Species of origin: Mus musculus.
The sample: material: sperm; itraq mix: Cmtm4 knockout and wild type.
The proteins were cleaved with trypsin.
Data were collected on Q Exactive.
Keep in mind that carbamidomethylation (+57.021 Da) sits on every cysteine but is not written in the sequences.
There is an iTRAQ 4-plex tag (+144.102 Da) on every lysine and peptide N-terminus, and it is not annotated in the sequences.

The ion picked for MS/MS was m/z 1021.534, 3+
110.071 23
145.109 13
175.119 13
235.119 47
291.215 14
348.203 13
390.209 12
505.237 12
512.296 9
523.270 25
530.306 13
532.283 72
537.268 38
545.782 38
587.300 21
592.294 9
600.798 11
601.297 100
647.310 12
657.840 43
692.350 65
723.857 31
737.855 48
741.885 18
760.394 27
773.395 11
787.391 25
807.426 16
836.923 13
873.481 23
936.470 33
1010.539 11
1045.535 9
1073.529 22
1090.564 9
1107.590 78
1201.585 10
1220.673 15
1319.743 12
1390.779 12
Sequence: KTCEEHQLCVVAVLPHILDTGAAGR
Reliability: 90%
PTMs: only the fixed ones
Chemical formula: C126[13C]6H220N38[15N]2O39S2
Share of listed intensity explained: 76%
Backbone bonds with an ion: 17 of 24
Protein match: Protein disulfide-isomerase A6 (Pdia6, Q922R8)
Position in protein: 289-313
Protein's organism: Mus musculus
Neutral mass: 3061.580 Da
Residues the ladder does not order: K1-E4, T20-G24
Interpreted peaks: 175.119: y1 | 532.283: y6 | 647.310: y7 | 760.394: y8 | 873.481: y9 | 1010.539: y10 | 1107.590: y11 | 1220.673: y12 | 1319.743: y13 | 1390.779: y14 | 807.426: b4 | 936.470: b5 | 1073.529: b6 | 537.268: b6²⁺ | 1201.585: b7 | 601.297: b7²⁺ | 657.840: b8²⁺ | 737.855: b9²⁺ | 787.391: b10²⁺ | 836.923: b11²⁺ | 1090.564: y11-NH3 | 545.782: y11-NH3²⁺ | 592.294: b7-H2O²⁺ | 1045.535: a6 | 235.119: internal-PH | 348.203: internal-LPH | 110.071: imm H | 145.109: tag ion